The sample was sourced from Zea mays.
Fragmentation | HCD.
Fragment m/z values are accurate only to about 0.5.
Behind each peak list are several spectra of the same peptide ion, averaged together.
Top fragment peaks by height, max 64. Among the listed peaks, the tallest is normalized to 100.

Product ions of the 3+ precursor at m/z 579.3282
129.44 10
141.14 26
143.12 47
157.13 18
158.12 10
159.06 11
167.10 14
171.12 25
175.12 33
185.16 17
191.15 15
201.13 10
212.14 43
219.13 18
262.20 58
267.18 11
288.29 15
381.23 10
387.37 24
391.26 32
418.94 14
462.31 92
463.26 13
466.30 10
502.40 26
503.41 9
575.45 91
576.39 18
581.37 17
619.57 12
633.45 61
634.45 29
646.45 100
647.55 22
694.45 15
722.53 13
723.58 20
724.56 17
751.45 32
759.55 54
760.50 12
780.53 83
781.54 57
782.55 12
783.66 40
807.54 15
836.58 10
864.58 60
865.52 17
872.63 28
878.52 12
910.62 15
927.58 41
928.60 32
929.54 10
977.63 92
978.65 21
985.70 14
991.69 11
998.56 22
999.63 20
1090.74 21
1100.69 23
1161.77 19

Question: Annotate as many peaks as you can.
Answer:
y(1) +R	175.12
y(2) +S	262.20
y(3) +E	391.26
y(4) +A	462.31
y(5) +L	575.45
y(5)++	288.29
y(6) +A	646.45
y(7) +L	759.55
y(8) +L	872.63
y(9) +I	985.70
y(10) +D	1100.69
y(11)++ +H	619.57
y(15)++	783.66
b(2) +AV	171.12
b(8)	751.45
b(9) +I	864.58
b(10) +L	977.63
b(11) +L	1090.74
b(12) +A	1161.77
b(12)++	581.37
y(1)-H2O	157.13
a(2)	143.12
y(4) isotope	463.26
y(5) isotope	576.39
y(6) isotope	647.55
y(7) isotope	760.50
b(9) isotope	865.52
b(10) isotope	978.65

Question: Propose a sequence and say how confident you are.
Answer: AVSLAGHDILLALAESR
Chance of being right: 99%

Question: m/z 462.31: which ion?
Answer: Assignment for m/z 462.31: y(4), i.e. the last 4 residues (AESR), charge 1+.

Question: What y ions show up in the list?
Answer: y1, y2, y3, y4, y5, y6, y7, y8, y9, y10, y11 and y15.

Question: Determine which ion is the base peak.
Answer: m/z 646.45: y(6), the last 6 residues (ALAESR), charge 1+.

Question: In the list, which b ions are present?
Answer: b2, b8, b9, b10, b11 and b12.